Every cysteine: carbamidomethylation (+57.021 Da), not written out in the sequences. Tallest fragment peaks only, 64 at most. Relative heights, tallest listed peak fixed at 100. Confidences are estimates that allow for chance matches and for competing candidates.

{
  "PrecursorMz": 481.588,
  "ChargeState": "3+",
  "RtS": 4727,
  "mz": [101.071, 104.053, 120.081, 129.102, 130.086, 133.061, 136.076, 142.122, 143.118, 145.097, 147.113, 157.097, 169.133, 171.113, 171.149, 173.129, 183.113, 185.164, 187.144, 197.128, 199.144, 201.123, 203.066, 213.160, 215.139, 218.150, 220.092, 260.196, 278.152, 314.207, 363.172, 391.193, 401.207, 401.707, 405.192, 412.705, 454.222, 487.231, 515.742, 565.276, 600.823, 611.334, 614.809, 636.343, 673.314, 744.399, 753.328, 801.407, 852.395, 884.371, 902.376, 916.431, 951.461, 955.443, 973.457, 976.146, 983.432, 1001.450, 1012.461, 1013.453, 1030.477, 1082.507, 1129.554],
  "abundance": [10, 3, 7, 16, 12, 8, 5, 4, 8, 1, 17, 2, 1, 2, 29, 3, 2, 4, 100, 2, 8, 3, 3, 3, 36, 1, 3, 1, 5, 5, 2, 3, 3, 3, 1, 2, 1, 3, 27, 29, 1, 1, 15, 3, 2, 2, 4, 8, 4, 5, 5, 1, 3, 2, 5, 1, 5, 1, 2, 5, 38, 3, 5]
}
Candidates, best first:
#1 TLVVGGDGRFYMK	very strong
Calculated mass: 1441.7388 Da
Explained intensity: 80%
Taxon: Homo sapiens
Observed mass: 1441.742 Da
Residues whose order the peaks leave open: T1-L2, G8-Y11
Fragment assignments: 104.05 is Imm-M, 120.08 is Imm-F, 129.10 is y1-H2O+, 130.09 is y1-NH3+, 136.08 is Imm-Y, 147.11 is y1+, 157.10 is internal VG, 171.15 is internal VV-CO, 185.16 is internal LV-CO, 187.14 is a2+, 197.13 is b2-H2O+, 199.14 is internal VV, 213.16 is internal LV, 215.14 is b2+, 278.15 is y2+, 314.21 is b3+, 401.21 is y6++, 401.71 is y6++ M+1, 487.23 is y8++, 515.74 is y9++, 565.28 is y10++, 614.81 is y11++, 801.41 is y6+, 916.43 is y7+, 955.44 is y8-H2O+, 973.46 is y8+, 1012.46 is y9-H2O+, 1013.45 is y9-NH3+, 1030.48 is y9+, 1129.55 is y10+

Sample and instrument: Sample origin: Homo sapiens. Experimental condition: method: Q Exactive, LC-MS/MS. Fragment ions were generated by HCD.